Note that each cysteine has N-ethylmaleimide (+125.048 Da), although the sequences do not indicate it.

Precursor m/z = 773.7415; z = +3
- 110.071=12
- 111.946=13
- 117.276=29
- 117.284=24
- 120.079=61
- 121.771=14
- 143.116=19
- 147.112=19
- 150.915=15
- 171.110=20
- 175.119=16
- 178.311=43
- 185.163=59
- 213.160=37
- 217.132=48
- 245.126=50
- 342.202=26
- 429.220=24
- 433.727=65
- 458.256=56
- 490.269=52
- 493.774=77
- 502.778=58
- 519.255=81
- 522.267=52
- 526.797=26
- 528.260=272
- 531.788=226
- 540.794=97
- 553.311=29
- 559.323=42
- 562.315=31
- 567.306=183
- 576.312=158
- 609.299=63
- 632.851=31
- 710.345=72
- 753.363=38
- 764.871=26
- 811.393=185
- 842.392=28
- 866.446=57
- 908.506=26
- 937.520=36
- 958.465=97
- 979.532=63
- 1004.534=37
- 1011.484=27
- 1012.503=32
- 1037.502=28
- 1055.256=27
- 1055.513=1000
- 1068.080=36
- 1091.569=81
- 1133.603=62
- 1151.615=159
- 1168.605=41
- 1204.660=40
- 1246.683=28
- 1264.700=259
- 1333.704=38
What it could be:
#1 FPAGATHALLTALPFTTSPSYR (firm)
Modified residues: none
Chemical formula: C108H163N27O30
Monoisotopic mass: 2318.2059 Da
Protein: Pyridoxal-5'-phosphate-dependent protein beta subunit (FGENESH: predicted gene_13.34, A0A0K3CMZ6)
Residues: 92-113
Precursor neutral mass: 2318.203 Da
Matched peaks: 175.119 y1 +R | 522.267 y4 +PSY | 609.299 y5 +S | 710.345 y6 +T | 811.393 y7 +T | 958.465 y8 +F | 1055.513 y9 +P | 528.260 y9++ | 1168.605 y10 +L | 245.126 b2 +FP | 753.363 b8 | 866.446 b9 +L | 433.727 b9++ | 979.532 b10 +L | 490.269 b10++ | 540.794 b11++ +T | 1151.615 b12 +A | 576.312 b12++ | 1264.700 b13 +L | 632.851 b13++ | 1037.502 y9-H2O | 519.255 y9-H2O++ | 531.788 b11-H2O++ | 1133.603 b12-H2O | 567.306 b12-H2O++ | 1246.683 b13-H2O | 217.132 a2 | 110.071 imm. H | 120.079 imm. F

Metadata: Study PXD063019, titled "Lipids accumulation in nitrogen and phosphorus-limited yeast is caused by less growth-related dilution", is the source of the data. The study covers Yarrowia lipolytica and Rhodotorula toruloides. The sample: strain: IFO0880; material: cells; method: label-free data-dependent acquisition, Orbitrap Fusion Lumos. The protease here was trypsin. Fragmentation = HCD.